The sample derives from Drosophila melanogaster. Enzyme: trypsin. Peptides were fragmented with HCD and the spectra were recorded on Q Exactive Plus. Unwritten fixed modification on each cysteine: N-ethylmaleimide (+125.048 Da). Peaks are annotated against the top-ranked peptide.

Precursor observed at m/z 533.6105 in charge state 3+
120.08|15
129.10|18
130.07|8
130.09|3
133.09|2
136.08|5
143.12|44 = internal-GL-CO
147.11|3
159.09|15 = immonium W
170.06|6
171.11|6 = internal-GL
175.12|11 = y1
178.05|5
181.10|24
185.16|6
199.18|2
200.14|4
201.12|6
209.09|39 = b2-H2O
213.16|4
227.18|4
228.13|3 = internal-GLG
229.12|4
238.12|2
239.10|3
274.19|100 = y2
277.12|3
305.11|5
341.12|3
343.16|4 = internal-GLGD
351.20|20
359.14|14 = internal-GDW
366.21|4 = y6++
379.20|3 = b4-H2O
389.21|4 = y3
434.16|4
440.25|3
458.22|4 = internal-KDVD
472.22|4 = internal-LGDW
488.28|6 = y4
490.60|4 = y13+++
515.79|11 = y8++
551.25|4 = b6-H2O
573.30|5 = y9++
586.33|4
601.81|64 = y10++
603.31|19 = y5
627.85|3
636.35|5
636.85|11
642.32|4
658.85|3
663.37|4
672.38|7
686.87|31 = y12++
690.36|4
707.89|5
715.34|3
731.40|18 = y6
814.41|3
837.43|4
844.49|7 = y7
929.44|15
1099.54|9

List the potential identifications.
EPGLGDWLKDVDVR
Match confidence: firm, 99%
Other contenders: none in contention